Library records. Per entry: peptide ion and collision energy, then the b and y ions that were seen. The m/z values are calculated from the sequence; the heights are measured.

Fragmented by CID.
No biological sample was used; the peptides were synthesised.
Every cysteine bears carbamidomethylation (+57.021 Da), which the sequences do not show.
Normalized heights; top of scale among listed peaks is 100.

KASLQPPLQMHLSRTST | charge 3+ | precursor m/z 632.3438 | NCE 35
200.14 2 b2+
308.15 1 y3+
313.19 2 b6++
361.71 2 b7++
400.26 5 b4+
401.21 11 y7++
418.26 1 b8++
464.25 4 y4+
466.73 4 y8++
482.28 3 b9++
528.31 14 b5+
530.76 6 y9++
547.80 3 b10++
551.28 24 y5+
587.31 6 y10++
616.33 11 b11++
625.37 2 b6+
635.83 3 y11++
664.36 26 y6+
672.88 13 b12++
684.36 100 y12++
716.39 2 b13++
722.42 2 b7+
748.39 5 y13++
794.44 3 b14++
801.42 19 y7+
804.93 4 y14++
835.50 7 b8+
844.97 1 b15++
848.45 18 y15++
883.96 27 y16++
888.48 8 b16++
932.46 10 y8+
963.56 7 b9+
1060.52 3 y9+
1094.60 8 b10+
1270.66 2 y11+
1367.71 6 y12+

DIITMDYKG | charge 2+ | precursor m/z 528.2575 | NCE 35
204.13 2 y2+
229.12 42 b2+
342.20 26 b3+
367.20 7 y3+
414.20 17 y7++
443.25 13 b4+
470.74 2 y8++
482.22 18 y4+
490.74 51 b8++
574.29 5 b5+
613.27 19 y5+
689.32 8 b6+
714.31 74 y6+
827.40 100 y7+
852.38 11 b7+
980.48 1 b8+

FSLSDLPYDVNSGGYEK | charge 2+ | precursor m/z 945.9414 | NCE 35
435.22 1 b4+
496.24 3 y4+
550.25 4 b5+
553.26 2 y5+
640.29 4 y6+
663.33 11 b6+
671.32 2 y12++
754.34 11 y7+
772.35 1 y14++
828.89 7 y15++
853.41 7 y8+
872.41 1 y16++
923.45 5 b8+
968.43 6 y9+
1038.48 2 b9+
1131.50 4 y10+
1137.55 3 b10+
1228.55 100 y11+
1251.59 2 b11+
1341.63 10 y12+
1456.66 4 y13+
1543.69 4 y14+
1744.77 2 b16+